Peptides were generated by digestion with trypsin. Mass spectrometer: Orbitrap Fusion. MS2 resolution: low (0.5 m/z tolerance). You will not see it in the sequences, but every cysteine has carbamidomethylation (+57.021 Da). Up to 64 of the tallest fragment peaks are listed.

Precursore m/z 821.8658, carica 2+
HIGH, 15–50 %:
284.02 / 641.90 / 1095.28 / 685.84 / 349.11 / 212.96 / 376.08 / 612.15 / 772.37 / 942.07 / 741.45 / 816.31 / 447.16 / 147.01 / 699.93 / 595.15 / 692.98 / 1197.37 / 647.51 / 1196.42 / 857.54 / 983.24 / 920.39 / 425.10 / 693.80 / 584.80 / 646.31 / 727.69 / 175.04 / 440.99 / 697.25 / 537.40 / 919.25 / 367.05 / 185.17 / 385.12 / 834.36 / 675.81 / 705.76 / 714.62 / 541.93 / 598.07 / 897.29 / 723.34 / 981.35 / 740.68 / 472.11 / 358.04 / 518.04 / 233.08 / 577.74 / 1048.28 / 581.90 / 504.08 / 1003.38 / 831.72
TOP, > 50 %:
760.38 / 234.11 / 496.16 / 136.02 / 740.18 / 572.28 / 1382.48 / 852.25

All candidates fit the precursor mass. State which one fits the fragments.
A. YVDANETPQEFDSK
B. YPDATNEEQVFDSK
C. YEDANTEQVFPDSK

B = YPDATNEEQVFDSK.

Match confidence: 0.99
Peak assignments:
| m/z | ion |
|---|---|
| 147.01 | y1 |
| 233.08 | a2 |
| 234.11 | y2 |
| 349.11 | y3 |
| 358.04 | b3-H2O |
| 376.08 | b3 |
| 447.16 | b4 |
| 496.16 | y4 |
| 595.15 | y5 |
| 723.34 | y6 |
| 740.18 | y13^2 |
| 852.25 | y7 |
| 920.39 | b8 |
| 981.35 | y8 |
| 1048.28 | b9 |
| 1095.28 | y9 |
| 1196.42 | y10 |
| 1382.48 | y12 |